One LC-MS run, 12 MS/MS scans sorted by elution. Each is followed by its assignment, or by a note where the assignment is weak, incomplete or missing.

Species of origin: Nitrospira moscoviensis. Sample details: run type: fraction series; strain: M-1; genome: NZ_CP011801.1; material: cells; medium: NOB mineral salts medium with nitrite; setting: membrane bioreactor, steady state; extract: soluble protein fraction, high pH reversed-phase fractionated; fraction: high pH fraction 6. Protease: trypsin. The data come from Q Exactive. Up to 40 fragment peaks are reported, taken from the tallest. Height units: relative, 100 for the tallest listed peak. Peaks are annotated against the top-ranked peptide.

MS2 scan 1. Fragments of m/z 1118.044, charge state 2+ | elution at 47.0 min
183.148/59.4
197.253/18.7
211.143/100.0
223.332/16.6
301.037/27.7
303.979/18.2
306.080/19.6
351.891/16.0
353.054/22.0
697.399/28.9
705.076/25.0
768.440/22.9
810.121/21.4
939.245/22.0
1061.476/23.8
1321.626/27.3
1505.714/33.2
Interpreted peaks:
183.148,a_2
211.143,b_2
697.399,y_6
768.440,y_7
1505.714,y_14
Proposed peptides:
  PLVGTSSSGQFSC[+57.0215]ASAAQHTLK isolated at M+1 - 60%

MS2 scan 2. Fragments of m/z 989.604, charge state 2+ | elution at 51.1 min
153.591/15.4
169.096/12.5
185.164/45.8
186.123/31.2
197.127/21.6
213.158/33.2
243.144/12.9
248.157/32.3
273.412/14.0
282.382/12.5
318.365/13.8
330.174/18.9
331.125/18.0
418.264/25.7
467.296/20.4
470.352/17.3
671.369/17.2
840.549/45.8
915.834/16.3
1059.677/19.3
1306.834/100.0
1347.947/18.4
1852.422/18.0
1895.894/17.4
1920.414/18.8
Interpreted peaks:
169.096,internal-PA
185.164,a_2
186.123,internal-GK
197.127,internal-PV
213.158,b_2
243.144,internal-GGK
248.157,y_2
330.174,internal-SGGK
331.125,internal-ESGG
418.264,y_4
467.296,internal-PALGK
671.369,b_7
840.549,y_8
1306.834,y_13
Proposed peptides:
  VLESGGKPALGKPVLLGITK isolated at M+1 - 90%
Calculated monoisotopic mass: 1976.2034 Da; Bonds covered: 5 of 19; Residues whose order the peaks leave open: V1-L2, E3-K7, P8-K12, P13-L16, G17-I18, T19-K20

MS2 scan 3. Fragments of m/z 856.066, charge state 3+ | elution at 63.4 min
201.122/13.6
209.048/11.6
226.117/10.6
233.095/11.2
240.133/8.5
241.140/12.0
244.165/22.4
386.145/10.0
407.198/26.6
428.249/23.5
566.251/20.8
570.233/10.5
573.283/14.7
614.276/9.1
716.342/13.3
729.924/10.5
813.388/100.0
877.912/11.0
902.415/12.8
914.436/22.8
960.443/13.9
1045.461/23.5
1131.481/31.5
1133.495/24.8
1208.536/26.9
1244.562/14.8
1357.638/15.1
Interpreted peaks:
201.122,a_2
226.117,internal-PGA
233.095,internal-MT
244.165,y_2
386.145,internal-PGAC[+57.0215]
407.198,y_8 2+
428.249,y_4
566.251,b_10 2+
570.233,internal-PGAC[+57.0215]PS
614.276,b_11-NH3 2+
716.342,y_7
813.388,y_8
914.436,y_9
1045.461,y_10
1131.481,b_10
1208.536,y_11
1244.562,b_11
1357.638,b_12
Proposed peptides:
  EVVQHGM[+15.9949]GNYLLYMTPGAC[+57.0215]PSPK isolated at M+1 - 90%
Calculated monoisotopic mass: 2564.1862 Da; Bonds covered: 9 of 22; Residues whose order the peaks leave open: E1-Y10, G17-C19, P20-S21, P22-K23

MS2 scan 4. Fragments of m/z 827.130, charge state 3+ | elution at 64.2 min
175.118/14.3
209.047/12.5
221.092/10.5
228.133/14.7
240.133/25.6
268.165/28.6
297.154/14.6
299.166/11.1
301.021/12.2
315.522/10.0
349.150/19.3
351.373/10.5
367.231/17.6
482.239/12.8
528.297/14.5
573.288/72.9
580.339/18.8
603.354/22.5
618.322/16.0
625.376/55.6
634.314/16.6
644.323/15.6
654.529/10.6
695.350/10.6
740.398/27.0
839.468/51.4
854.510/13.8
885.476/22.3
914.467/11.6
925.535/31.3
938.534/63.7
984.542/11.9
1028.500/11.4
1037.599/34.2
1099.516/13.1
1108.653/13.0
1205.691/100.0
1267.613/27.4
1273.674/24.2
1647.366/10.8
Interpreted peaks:
175.118,y_1
221.092,internal-YG
228.133,internal-LGG
268.165,internal-PAV
297.154,internal-QPA
349.150,internal-YGQ
367.231,internal-PAVV
603.354,y_11 2+
625.376,y_5
740.398,y_6
839.468,y_7
854.510,b_9
925.535,b_10
938.534,y_8
1037.599,y_9
1108.653,y_10
1205.691,y_11
1273.674,b_13
Proposed peptides:
  KTANVILGGAYGQPAVVVDTHVIR isolated at M+1 - 90%
Calculated monoisotopic mass: 2477.3754 Da; Bonds covered: 10 of 23; Residues whose order the peaks leave open: K1-G9, Y11-Q13, T20-I23

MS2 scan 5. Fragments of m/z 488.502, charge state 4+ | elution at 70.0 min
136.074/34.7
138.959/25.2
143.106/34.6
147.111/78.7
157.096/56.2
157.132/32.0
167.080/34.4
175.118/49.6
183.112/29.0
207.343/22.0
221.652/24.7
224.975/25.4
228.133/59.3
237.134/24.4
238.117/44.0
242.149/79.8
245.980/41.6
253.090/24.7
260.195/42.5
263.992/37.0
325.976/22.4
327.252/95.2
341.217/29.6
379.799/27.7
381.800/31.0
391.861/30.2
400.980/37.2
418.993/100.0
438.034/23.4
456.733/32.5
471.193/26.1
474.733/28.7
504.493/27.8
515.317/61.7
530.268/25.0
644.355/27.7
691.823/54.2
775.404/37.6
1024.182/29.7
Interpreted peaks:
147.111,y_1
228.133,b_3
242.149,internal-GAI
260.195,y_2
341.217,internal-VGAI
456.733,y_8 2+
471.193,internal-HDAF
515.317,y_5
530.268,y_9 2+
644.355,y_6
691.823,y_12 2+
775.404,y_7
Proposed peptides:
  GAVGAIVHDAFHMEPSALK isolated at M+1 - 99%
Calculated monoisotopic mass: 1948.9829 Da; Bonds covered: 9 of 18; Residues whose order the peaks leave open: G1-V3, G4-V7, H8-A10, P15-A17

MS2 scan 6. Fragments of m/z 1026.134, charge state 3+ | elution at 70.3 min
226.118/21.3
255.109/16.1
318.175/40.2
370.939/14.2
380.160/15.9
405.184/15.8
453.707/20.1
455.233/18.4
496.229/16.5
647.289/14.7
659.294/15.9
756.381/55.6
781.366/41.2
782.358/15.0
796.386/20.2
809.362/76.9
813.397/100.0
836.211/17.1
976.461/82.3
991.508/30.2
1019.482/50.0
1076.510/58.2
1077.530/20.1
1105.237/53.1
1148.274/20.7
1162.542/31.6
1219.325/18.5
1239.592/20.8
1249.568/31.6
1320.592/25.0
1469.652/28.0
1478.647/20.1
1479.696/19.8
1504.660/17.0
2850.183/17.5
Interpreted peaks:
255.109,b_2-NH3
318.175,y_3
405.184,b_6 2+
453.707,b_7 2+
455.233,y_4
496.229,internal-PGFHG
756.381,y_7
796.386,y_8-NH3
809.362,b_6
813.397,y_8
976.461,y_9
1019.482,b_8
1076.510,b_9
1162.542,y_10
1239.592,b_10
1249.568,y_11
1320.592,y_12
1469.652,b_12
Proposed peptides:
  DRYPNYPIGYTEQGTASWYGPGFHGNK isolated at M+1 - 98%
Calculated monoisotopic mass: 3074.3947 Da; Bonds covered: 14 of 26; Residues whose order the peaks leave open: D1-Y6, T11-E12, Q13-T15, P21-F23, G25-K27

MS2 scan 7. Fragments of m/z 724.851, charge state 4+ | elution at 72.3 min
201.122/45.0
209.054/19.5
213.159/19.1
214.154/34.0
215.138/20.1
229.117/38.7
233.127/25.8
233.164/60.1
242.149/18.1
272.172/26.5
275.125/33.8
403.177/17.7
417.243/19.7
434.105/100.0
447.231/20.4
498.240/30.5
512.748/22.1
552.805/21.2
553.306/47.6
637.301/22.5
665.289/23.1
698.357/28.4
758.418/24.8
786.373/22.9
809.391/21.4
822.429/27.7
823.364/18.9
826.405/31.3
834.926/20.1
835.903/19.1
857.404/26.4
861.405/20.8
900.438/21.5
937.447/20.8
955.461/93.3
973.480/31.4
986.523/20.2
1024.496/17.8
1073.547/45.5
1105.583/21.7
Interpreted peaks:
214.154,a_2
242.149,b_2
417.243,y_3
637.301,b_16 3+
758.418,y_6
809.391,y_20 3+
835.903,y_14 2+
955.461,b_16 2+
986.523,y_8
1073.547,y_9
Proposed peptides:
  QLLDFSQQHQPEFSHSDINQVIER isolated at M+1 - 50%
  QLLDFSQQHQ[+0.9840]PEFSHSDINQVIER - 20%
  QLLDFSQ[+0.9840]QHQPEFSHSDINQVIER - 10%
  QLLDFSQQ[+0.9840]HQPEFSHSDINQVIER - 10%

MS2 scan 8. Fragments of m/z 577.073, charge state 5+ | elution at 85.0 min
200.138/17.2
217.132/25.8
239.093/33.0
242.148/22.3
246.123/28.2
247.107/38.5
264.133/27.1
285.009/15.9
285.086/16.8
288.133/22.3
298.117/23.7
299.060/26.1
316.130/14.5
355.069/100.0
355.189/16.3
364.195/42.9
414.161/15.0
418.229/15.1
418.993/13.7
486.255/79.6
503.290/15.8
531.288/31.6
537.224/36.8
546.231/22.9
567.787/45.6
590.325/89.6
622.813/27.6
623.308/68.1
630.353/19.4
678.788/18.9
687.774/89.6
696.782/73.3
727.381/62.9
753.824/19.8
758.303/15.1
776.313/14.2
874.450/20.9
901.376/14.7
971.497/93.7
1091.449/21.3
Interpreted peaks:
242.148,internal-LQ
288.133,a_2
298.117,b_2-H2O
316.130,b_2
355.189,y_6-H2O 2+
364.195,y_6 2+
486.255,y_8 2+
503.290,y_4
537.224,b_9-H2O 2+
546.231,b_9 2+
567.787,y_9 2+
590.325,y_5
622.813,y_10-H2O 2+
623.308,y_10-NH3 2+
687.774,b_11-H2O 2+
696.782,b_11 2+
727.381,y_6
758.303,b_6-H2O
776.313,b_6
874.450,y_7
971.497,y_8
1091.449,b_9
Proposed peptides:
  EWAHDHSVEWDLLQYPFHSSLQR isolated at M+1 - 90%
Calculated monoisotopic mass: 2879.3416 Da; Bonds covered: 10 of 22; Residues whose order the peaks leave open: E1-W2, A3-H6, S7-E9, W10-D11, L12-Q14, S20-R23

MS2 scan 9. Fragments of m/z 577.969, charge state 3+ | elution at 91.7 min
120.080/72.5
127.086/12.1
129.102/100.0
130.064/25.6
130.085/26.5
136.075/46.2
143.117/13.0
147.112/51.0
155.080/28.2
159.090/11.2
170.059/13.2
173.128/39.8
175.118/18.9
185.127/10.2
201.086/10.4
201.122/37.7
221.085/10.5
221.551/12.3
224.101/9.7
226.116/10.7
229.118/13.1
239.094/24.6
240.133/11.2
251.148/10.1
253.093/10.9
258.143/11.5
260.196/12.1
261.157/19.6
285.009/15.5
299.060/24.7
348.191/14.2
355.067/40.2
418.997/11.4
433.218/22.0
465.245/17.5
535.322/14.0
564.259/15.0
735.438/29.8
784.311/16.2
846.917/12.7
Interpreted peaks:
120.080,F immonium
129.102,y_1-H2O
130.085,y_1-NH3
147.112,y_1
258.143,y_2-NH3
348.191,internal-SIF
535.322,y_4
735.438,y_6
784.311,b_8
Proposed peptides:
  QDPEGEAGVISIFLQK isolated at M+1 - 80%

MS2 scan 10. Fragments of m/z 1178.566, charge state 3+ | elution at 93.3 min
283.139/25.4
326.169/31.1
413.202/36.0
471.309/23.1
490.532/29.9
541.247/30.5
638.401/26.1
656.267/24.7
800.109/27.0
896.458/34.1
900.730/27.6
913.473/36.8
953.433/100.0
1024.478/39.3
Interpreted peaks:
326.169,internal-PID
413.202,internal-PIDS
541.247,y_4
656.267,y_5
896.458,b_9-NH3
953.433,y_8
1024.478,y_9
Proposed peptides:
  LKELVDSGAPIDSFAIGTAMTTSSDAPSLDC[+57.0215]AYK isolated at M+2 - 60%

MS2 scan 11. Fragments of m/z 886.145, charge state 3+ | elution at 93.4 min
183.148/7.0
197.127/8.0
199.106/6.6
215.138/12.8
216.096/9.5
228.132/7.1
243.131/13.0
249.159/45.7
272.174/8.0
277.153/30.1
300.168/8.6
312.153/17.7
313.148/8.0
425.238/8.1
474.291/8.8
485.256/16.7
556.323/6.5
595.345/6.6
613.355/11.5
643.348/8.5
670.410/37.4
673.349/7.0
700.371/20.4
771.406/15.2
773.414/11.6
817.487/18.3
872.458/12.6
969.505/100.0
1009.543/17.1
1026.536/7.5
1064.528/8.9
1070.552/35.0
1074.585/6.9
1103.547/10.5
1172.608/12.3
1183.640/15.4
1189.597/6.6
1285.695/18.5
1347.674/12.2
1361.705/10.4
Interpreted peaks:
197.127,internal-PV
199.106,internal-TP
215.138,a_2
216.096,internal-AGS
228.132,internal-VQ
243.131,b_2
249.159,internal-YL-CO
272.174,internal-LW-CO
277.153,internal-YL
300.168,internal-LW
485.256,y_10 2+
556.323,y_5
595.345,b_5-H2O
613.355,b_5
643.348,y_6
673.349,internal-PIADYL
700.371,y_7
771.406,y_8
872.458,y_9
969.505,y_10
1009.543,b_9
1070.552,y_11
1172.608,b_10
1183.640,y_12
1285.695,b_11
Proposed peptides:
  ELLKEPIADYLWLTPTAGSGPVQR isolated at M+2 - 99%
Calculated monoisotopic mass: 2653.4116 Da; Bonds covered: 13 of 23; Residues whose order the peaks leave open: E1-L2, L3-E5, P6-D9, G20-R24

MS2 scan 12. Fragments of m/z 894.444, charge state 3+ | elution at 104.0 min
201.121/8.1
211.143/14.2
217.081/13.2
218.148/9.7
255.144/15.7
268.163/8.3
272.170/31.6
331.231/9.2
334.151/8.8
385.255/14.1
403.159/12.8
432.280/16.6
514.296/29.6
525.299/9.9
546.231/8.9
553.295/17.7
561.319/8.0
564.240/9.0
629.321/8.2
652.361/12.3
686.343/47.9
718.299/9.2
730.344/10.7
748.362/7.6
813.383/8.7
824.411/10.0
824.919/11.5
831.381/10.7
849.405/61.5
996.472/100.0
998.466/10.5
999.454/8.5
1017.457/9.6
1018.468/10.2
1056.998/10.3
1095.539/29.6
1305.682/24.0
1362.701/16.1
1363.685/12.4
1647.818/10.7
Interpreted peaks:
211.143,internal-PL
217.081,b_2
255.144,y_2-NH3
268.163,internal-GPL
272.170,y_2
385.255,y_3
403.159,internal-DVGM
514.296,y_4
553.295,internal-PSTGPL
629.321,y_5
686.343,y_6
718.299,b_7
813.383,b_8-H2O
824.411,y_15 2+
824.919,y_15 2+ isotope
831.381,b_8
849.405,y_7
996.472,y_8
1095.539,y_9
1305.682,y_11
1362.701,y_12
1647.818,y_15
Proposed peptides:
  TDVGMDVLW[+15.9949]PSTGPLVFYGDELPR isolated at M+1 - 80%
  TDVGMDVLWP[+15.9949]STGPLVFYGDELPR isolated at M+1 - 5%